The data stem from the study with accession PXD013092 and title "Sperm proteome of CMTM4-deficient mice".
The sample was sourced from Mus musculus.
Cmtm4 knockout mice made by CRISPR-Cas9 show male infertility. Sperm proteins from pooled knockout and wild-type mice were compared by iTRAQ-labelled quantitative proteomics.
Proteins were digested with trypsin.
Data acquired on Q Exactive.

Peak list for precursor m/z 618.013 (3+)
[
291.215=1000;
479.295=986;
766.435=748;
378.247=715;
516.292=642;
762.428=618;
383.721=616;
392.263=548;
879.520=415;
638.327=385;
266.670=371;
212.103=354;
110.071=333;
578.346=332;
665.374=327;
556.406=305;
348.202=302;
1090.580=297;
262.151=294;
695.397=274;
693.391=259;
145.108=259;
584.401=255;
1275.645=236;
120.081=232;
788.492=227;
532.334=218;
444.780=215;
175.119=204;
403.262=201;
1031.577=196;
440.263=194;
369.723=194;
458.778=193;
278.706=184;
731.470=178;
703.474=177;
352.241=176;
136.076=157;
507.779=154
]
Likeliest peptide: [+144.1021]-K[+144.1021]DYALPNPSWTK[+144.1021]
How sure: 99%
Mods: an iTRAQ 4-plex tag on the N-terminus, an iTRAQ 4-plex tag on K1 and an iTRAQ 4-plex tag on K12 | Formula: C78[13C]9H134N19[15N]3O22 | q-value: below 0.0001 | Protein: Acyl-coenzyme A thioesterase THEM4 (Them4, Q3UUI3) | Organism: Mus musculus | Order not fixed by the main ion series: K1-D2, P6-N7
What each peak is: y1 291.215 | y2 392.263 | y3 578.346 | y4 665.374 | y5 762.428 | b2 532.334 | b2^2+ 266.670 | b3 695.397 | b3^2+ 348.202 | b4 766.435 | b4^2+ 383.721 | b5 879.520 | b5^2+ 440.263 | internal PN 212.103 | imm. Y 136.076 | whole tag 145.108